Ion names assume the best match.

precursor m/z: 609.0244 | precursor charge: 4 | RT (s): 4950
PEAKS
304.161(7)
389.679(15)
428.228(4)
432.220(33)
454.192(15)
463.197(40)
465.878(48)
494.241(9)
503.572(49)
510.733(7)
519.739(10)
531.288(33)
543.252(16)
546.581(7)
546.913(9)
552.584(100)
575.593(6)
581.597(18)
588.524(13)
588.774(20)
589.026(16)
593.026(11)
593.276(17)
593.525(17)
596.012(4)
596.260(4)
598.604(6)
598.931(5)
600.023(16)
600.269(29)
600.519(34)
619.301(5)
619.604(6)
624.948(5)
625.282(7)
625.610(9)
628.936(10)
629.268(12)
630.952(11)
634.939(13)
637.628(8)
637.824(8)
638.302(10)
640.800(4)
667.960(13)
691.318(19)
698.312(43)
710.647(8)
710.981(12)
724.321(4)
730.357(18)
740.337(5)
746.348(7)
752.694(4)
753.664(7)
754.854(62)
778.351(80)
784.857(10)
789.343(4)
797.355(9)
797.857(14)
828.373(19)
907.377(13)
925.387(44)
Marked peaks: 304.161 -> y2+ +ER; 432.220 -> y3+ +Q; 531.288 -> y4+ +V; 691.318 -> y5+ +C[+57.0215]; 778.351 -> y6+ +S; 389.679 -> y6++; 925.387 -> y7+ +M[+15.9949]; 463.197 -> y7++; 519.739 -> y8++ +L; 630.952 -> y15+++; 428.228 -> b3+ +[+43.0058]-RID; 543.252 -> b4+ +D; 600.269 -> b5+ +G; 640.800 -> b10++; 698.312 -> b11++ +D; 465.878 -> b11+++; 754.854 -> b12++ +L; 503.572 -> b12+++; 828.373 -> b13++ +M[+15.9949]; 552.584 -> b13+++; 581.597 -> b14+++ +S; 634.939 -> b15+++ +C[+57.0215]; 667.960 -> b16+++ +V; 710.647 -> b17+++ +Q; 753.664 -> b18+++ +E; 907.377 -> y7-H2O+; 454.192 -> y7-H2O++; 510.733 -> y8-H2O++; 746.348 -> b12-NH3++; 593.026 -> precursor-CH4SO++++; 593.276 -> precursor-CH4SO++++ isotope; 593.525 -> precursor-CH4SO++++ 2nd isotope; 710.981 -> b17+++ isotope
Interpretation: [+43.0058]-RIDDGHRLC[+57.0215]NDLM[+15.9949]SC[+57.0215]VQER [80%] or anything else [20%]
Precursor neutral mass: 2432.068 Da

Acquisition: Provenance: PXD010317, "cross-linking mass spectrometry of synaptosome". Species sampled: Mus musculus. Sample conditions: run type: fraction series; strain: C57BL/6; material: hippocampus; extract: synaptosome fraction; treatment: DSSO cross-linking; fraction: SCX fraction 19. Peptides were produced with trypsin as the protease. Fragmentation was carried out by CID, with LTQ Orbitrap Elite as the instrument.